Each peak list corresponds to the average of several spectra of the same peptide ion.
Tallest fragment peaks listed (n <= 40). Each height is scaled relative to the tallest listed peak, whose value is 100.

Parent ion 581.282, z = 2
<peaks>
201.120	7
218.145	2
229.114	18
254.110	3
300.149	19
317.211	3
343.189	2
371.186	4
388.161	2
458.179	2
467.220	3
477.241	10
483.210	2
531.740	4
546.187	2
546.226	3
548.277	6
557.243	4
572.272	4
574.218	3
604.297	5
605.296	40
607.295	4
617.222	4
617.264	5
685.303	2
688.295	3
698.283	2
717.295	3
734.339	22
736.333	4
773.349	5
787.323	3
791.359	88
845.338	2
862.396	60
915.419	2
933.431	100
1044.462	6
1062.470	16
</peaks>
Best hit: VEAAGEGAC(+57.02)VAK
P(correct): 99%
Calculated mass: 1160.5496 Da
Intensity explained: 90%
Stretches of unproven order: A11-K12
Assigned peaks:
| m/z | ion |
|---|---|
| 201.120 | a2 |
| 218.145 | y2 |
| 229.114 | b2 |
| 300.149 | b3 |
| 317.211 | y3 |
| 343.189 | a4 |
| 371.186 | b4 |
| 388.161 | int(GAC(+57.02)V) |
| 467.220 | y10^2 |
| 477.241 | y4 |
| 531.740 | y11^2 |
| 548.277 | y5 |
| 557.243 | b6 |
| 572.272 | precursor-H2O^2 |
| 605.296 | y6 |
| 685.303 | b8 |
| 734.339 | y7 |
| 773.349 | y8-H2O |
| 791.359 | y8 |
| 845.338 | b9 |
| 862.396 | y9 |
| 915.419 | y10-H2O |
| 933.431 | y10 |
| 1044.462 | y11-H2O |
| 1062.470 | y11 |

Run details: The sample derives from Zea mays. Peptides were fragmented with CID.